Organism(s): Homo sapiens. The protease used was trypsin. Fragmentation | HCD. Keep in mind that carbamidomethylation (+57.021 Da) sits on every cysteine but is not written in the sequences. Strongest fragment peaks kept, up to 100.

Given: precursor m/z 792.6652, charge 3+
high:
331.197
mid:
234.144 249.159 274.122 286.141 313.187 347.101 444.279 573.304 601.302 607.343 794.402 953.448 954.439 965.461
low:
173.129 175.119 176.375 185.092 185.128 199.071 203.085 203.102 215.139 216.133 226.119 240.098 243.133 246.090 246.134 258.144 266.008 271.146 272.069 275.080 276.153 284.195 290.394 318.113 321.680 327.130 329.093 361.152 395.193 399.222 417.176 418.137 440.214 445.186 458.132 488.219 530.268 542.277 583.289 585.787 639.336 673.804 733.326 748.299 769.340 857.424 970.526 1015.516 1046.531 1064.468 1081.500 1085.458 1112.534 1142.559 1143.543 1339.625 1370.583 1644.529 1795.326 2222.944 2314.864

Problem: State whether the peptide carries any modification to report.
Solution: Yes, modified as follows: deamidation on N3.

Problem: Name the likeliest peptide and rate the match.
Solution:
  MAN[Deamidated]GLIMNCCEQCGEYLPSK 0.99

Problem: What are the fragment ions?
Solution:
mz,ion
185.092,internal PS
203.085,b2
216.133,y2-H2O
234.144,y2
246.090,internal MN
275.080,internal NC
284.195,internal GLI
286.141,internal N[Deamidated]GL
313.187,y3-H2O
318.113,b3
329.093,internal CGE-H2O
331.197,y3
347.101,internal CGE
399.222,internal N[Deamidated]GLI
418.137,internal CEQ
444.279,y4
488.219,b5
573.304,a6
583.289,b6-H2O
601.302,b6
607.343,y5
953.448,y8
1064.468,y9-NH3
1081.500,y9
1370.583,y11

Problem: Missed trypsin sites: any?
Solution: The peptide contains none.